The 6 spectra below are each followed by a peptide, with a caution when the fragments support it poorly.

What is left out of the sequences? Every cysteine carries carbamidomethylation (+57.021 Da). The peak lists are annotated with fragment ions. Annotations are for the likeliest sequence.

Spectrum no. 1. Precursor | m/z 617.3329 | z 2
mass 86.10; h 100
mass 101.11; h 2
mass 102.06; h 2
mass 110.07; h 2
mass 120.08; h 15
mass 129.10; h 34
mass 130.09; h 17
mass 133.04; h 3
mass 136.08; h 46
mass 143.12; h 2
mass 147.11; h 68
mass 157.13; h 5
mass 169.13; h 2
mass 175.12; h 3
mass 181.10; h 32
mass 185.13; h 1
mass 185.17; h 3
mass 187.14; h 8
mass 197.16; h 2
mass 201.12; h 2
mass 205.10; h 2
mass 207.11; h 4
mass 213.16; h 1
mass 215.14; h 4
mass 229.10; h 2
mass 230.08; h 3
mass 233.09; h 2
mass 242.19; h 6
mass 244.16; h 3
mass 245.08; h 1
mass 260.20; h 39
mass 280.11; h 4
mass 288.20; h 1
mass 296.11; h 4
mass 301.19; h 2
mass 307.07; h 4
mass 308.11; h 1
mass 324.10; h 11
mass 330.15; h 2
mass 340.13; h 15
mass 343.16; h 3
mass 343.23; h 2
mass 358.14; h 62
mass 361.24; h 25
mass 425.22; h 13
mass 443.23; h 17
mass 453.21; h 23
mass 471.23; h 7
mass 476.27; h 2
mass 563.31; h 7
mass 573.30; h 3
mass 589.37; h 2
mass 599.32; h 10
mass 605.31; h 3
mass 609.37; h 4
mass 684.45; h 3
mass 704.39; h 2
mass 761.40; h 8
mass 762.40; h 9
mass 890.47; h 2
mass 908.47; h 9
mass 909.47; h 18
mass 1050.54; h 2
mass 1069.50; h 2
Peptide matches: unidentified

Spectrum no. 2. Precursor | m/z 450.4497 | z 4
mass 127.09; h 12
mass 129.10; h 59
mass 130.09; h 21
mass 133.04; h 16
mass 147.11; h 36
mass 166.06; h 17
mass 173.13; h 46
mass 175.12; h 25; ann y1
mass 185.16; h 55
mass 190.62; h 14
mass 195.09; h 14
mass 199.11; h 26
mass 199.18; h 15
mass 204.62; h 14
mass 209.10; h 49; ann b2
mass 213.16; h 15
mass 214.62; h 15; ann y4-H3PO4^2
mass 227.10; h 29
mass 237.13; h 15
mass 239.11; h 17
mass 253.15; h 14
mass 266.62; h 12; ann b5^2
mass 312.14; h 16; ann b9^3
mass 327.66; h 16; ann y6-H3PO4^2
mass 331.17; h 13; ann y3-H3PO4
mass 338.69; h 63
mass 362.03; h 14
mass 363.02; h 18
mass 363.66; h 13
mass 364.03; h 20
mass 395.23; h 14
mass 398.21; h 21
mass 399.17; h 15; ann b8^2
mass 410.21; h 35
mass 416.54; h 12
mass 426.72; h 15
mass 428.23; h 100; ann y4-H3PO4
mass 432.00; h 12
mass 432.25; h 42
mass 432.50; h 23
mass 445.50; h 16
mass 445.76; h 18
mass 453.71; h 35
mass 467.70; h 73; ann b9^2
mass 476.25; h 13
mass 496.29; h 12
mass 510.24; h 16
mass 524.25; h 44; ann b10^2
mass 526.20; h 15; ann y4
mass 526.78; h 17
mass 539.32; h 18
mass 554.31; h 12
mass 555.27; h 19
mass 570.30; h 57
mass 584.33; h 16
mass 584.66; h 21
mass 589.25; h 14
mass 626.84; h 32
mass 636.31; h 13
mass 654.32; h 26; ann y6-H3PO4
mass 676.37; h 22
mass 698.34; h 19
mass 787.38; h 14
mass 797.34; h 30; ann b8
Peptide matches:
* AHHGEAGHHLPEPSS(ph)R 75%
* AHHGEAGHHLPEPS(ph)SR 25%
Localization is not certain.

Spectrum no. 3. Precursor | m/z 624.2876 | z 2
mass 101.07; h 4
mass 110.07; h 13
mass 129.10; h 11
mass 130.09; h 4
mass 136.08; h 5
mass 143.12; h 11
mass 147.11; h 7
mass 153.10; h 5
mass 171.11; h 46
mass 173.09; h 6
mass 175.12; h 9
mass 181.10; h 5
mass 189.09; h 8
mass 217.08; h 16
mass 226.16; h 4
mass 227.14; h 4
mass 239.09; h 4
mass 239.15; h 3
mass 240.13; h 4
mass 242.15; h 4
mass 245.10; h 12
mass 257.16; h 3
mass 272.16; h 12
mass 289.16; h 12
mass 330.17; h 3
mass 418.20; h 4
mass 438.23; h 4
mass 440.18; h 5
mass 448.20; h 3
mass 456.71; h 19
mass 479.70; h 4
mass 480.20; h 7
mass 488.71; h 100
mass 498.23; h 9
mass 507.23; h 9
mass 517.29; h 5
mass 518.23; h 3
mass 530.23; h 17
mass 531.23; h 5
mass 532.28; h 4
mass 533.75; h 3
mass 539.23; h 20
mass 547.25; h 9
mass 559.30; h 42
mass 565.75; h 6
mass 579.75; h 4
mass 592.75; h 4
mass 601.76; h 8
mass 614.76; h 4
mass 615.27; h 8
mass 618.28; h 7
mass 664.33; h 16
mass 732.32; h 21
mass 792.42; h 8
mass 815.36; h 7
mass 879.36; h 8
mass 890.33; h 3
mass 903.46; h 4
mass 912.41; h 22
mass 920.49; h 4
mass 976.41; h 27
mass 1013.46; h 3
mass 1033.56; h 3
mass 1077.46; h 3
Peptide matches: no peptide assigned

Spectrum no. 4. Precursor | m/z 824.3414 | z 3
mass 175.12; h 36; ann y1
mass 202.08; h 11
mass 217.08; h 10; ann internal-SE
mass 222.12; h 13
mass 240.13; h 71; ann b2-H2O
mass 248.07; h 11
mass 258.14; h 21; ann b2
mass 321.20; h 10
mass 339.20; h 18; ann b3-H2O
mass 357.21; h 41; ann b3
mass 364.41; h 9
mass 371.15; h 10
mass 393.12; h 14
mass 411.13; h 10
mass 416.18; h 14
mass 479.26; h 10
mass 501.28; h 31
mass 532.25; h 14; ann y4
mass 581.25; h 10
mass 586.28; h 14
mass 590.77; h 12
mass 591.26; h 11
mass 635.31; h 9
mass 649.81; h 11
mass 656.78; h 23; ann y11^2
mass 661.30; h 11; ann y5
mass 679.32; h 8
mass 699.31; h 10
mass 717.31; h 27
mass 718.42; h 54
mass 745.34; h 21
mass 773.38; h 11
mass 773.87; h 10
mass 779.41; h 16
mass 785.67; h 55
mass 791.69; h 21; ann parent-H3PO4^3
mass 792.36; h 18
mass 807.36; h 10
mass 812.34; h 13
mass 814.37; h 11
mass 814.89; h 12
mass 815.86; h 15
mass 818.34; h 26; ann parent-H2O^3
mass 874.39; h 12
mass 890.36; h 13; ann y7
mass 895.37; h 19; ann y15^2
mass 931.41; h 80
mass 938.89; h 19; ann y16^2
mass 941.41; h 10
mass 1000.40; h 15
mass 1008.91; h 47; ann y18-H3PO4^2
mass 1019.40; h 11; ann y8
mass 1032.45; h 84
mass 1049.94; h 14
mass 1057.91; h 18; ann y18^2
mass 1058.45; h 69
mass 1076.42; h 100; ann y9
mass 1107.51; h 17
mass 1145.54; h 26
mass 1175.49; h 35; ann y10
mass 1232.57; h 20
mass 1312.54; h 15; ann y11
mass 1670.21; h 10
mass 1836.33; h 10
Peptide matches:
* EKVS(ph)ASSENFHVGENDENQDR 60%
* EKVSAS(ph)SENFHVGENDENQDR 35%
Localization is not certain.

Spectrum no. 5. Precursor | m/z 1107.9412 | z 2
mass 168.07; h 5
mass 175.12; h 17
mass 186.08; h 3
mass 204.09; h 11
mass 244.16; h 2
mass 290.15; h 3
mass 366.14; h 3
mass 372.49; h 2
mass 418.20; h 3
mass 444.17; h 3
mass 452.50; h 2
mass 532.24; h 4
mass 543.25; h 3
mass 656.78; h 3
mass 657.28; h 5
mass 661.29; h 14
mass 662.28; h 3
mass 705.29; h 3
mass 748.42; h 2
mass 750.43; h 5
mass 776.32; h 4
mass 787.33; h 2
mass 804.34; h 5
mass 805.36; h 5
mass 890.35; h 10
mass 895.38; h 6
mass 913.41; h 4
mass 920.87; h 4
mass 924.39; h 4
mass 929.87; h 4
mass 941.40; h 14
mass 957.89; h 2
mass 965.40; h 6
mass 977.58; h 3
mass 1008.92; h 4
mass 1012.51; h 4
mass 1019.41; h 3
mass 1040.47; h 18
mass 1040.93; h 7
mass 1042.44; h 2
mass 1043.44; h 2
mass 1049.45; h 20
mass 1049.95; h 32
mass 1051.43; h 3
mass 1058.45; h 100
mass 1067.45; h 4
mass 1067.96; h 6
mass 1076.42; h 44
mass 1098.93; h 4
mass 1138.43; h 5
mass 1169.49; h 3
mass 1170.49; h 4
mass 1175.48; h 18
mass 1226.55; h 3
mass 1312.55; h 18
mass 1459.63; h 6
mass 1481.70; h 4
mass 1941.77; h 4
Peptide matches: unidentified

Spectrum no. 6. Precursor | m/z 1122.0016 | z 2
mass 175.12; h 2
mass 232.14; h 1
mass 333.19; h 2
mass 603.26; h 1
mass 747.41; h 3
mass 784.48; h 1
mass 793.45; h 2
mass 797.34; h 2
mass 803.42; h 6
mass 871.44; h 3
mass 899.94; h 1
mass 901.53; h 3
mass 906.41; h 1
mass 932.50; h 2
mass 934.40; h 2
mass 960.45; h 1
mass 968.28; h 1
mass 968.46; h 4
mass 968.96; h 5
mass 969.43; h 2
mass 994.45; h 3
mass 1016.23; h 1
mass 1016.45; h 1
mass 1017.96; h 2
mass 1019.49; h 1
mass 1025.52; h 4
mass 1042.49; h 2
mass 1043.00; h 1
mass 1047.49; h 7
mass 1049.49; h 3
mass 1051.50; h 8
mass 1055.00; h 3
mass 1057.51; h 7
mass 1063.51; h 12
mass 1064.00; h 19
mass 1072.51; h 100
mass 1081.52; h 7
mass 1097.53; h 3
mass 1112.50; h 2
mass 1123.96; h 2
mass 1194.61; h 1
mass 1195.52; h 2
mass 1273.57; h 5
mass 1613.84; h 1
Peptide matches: unidentified

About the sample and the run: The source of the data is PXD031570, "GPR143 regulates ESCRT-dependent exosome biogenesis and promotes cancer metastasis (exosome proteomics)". The specimen is from Homo sapiens. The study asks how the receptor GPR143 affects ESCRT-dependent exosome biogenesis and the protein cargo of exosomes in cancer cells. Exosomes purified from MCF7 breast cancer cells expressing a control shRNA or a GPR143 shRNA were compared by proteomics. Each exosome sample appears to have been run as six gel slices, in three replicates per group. Spectrometer: Q Exactive.